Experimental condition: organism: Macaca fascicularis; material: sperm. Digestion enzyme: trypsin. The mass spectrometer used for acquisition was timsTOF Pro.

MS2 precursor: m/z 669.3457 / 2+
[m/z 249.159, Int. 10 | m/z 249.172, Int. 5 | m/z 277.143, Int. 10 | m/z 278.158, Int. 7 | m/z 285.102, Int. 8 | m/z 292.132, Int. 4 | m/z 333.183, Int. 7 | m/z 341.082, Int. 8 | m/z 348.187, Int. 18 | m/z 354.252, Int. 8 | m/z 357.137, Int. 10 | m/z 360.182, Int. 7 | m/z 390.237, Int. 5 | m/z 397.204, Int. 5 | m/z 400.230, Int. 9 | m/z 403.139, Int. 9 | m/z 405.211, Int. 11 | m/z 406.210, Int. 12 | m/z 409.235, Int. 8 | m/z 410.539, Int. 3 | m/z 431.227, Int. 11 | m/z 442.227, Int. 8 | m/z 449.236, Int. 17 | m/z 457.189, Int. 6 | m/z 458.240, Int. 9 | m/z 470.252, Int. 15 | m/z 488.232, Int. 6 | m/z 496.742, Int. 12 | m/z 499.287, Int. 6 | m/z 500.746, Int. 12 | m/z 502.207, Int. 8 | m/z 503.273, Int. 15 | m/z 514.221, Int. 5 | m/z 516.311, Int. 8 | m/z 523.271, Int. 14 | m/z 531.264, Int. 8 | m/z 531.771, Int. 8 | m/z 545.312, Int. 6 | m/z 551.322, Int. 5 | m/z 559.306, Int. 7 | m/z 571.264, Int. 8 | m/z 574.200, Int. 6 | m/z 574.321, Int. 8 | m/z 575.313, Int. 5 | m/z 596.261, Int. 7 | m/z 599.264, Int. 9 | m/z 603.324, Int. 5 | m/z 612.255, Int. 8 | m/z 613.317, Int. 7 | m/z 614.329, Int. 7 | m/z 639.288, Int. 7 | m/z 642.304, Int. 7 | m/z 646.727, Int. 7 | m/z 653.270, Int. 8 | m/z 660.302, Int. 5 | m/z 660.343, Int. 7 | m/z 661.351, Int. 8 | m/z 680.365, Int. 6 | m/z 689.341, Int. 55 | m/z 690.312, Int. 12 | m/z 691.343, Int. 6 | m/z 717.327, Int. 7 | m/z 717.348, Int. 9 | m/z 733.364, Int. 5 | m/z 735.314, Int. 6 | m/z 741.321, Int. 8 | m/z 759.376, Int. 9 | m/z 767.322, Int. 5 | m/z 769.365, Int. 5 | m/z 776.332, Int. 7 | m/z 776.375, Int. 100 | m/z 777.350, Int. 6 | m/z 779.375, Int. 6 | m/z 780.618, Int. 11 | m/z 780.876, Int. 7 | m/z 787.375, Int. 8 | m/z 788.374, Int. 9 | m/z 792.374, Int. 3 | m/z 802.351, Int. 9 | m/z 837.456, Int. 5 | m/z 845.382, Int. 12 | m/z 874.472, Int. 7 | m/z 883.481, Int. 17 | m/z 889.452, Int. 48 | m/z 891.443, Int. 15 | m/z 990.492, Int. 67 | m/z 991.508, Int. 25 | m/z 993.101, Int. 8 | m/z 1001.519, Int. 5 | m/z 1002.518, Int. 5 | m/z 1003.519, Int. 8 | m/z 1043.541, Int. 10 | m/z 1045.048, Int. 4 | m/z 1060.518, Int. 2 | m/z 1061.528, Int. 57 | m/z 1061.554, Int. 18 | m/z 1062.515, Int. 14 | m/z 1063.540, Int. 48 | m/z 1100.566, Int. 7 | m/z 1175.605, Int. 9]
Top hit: YLATISDAEVQK, 99%
Modifications: none | Chemical formula: C59H96N14O21 | Calculated mass: 1336.6874 Da | Precursor error: -7.9 ppm | Observed mass: 1336.677 Da
Assignments:
503.273 → y4
574.321 → y5
689.341 → y6
776.375 → y7
889.452 → y8
990.492 → y9
1061.554 → y10
531.264 → y10++
348.187 → b3
449.236 → b4
1063.540 → b10
1043.541 → y10-H2O
431.227 → b4-H2O
249.159 → a2
660.343 → prec-H2O++